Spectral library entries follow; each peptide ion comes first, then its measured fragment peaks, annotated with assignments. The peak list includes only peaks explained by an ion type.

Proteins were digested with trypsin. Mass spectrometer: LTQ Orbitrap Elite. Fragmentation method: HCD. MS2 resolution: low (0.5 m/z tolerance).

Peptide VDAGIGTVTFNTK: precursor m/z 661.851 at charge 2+
129.15 ... 7 (y1-H2O)
147.09 ... 5 (y1)
187.09 ... 22 (a2)
215.12 ... 47 (b2)
248.20 ... 8 (y2)
286.15 ... 10 (b3)
315.20 ... 5 (a4)
325.19 ... 10 (b4-H2O)
343.21 ... 27 (b4)
345.17 ... 7 (y3-NH3)
362.22 ... 18 (y3)
428.29 ... 16 (a5)
456.28 ... 6 (b5)
492.30 ... 5 (y4-NH3)
509.28 ... 19 (y4)
510.37 ... 8 (y4 iso1)
596.35 ... 4 (b7-H2O)
610.39 ... 32 (y5)
611.36 ... 7 (y5 iso1)
709.45 ... 16 (y6)
710.49 ... 5 (y6 iso1)
810.52 ... 14 (y7)
811.52 ... 5 (y7 iso1)
849.50 ... 17 (y8-H2O)
867.52 ... 100 (y8)
868.49 ... 32 (y8 iso1)
980.61 ... 12 (y9)
981.62 ... 4 (y9 iso1)
1037.61 ... 17 (y10)
1038.60 ... 8 (y10 iso1)
1108.72 ... 12 (y11)
1109.65 ... 5 (y11 iso1)
1223.72 ... 8 (y12)
Match confidence: secure